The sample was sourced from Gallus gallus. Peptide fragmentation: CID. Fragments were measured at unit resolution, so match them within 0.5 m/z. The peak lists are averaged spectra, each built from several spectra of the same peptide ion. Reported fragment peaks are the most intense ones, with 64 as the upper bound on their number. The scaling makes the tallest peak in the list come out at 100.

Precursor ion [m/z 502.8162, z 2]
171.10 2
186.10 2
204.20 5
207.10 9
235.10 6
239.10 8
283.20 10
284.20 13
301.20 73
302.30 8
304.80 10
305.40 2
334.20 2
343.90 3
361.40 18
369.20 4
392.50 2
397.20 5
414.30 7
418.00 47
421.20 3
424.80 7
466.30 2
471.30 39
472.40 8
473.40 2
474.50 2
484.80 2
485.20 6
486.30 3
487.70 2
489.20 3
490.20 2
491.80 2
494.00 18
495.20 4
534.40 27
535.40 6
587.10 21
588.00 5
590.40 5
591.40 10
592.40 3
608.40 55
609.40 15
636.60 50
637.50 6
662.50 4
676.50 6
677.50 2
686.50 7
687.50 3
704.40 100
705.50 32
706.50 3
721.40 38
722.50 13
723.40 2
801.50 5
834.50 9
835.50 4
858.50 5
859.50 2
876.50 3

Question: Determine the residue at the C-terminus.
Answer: K = lysine.

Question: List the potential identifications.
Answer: GLILHGLPGK, confident, 99%

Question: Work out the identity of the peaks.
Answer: 171.10 is b2 | 186.10 is y2-H2O | 204.20 is y2 | 283.20 is y3-H2O | 284.20 is b3 | 301.20 is y3 | 304.80 is y6 2+ | 361.40 is y7 2+ | 369.20 is a4 | 414.30 is y4 | 418.00 is y8 2+ | 471.30 is y5 | 472.40 is y5 iso1 | 494.00 is parent-H2O 2+ | 534.40 is b5 | 535.40 is b5 iso1 | 591.40 is b6 | 592.40 is b6 iso1 | 608.40 is y6 | 609.40 is y6 iso1 | 676.50 is a7 | 686.50 is b7-H2O | 687.50 is b7-H2O iso1 | 704.40 is b7 | 705.50 is b7 iso1 | 721.40 is y7 | 722.50 is y7 iso1 | 801.50 is b8 | 834.50 is y8 | 835.50 is y8 iso1 | 858.50 is b9 | 859.50 is b9 iso1